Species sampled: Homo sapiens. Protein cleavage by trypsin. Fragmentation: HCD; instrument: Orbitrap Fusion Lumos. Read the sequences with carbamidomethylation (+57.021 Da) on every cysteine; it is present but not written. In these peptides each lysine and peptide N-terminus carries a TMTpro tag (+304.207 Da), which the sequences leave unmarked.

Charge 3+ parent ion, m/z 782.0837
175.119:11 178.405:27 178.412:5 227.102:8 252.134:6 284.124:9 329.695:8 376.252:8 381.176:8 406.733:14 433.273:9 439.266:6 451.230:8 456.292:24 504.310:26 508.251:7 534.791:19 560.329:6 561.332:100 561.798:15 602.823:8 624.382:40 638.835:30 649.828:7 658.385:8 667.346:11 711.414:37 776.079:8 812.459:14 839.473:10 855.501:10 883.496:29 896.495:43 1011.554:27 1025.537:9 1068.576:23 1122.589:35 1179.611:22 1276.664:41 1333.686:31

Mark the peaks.
y(1): 175.119
internal-PE: 227.102
internal-GPP: 252.134
internal-GPE: 284.124
b(1): 376.252
internal-PGPE: 381.176
b(2): 433.273
y(4)-NH3: 439.266
internal-PPGAQ: 451.230
y(4): 456.292
b(3): 504.310
internal-PPGAQG: 508.251
b(4): 561.332
y(11)^2+: 561.798
y(6): 624.382
y(13)^2+: 638.835
b(5): 658.385
y(14)^2+: 667.346
y(7): 711.414
parent-H2O^3+: 776.079
b(7): 812.459
y(8): 839.473
a(8): 855.501
b(8): 883.496
y(9): 896.495
b(9): 1011.554
y(10): 1025.537
b(10): 1068.576
y(11): 1122.589
y(12): 1179.611
y(13): 1276.664
y(14): 1333.686

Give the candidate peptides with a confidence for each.
1. AGAGPPGAQGPGPEGQSPAPALR	very high, 99%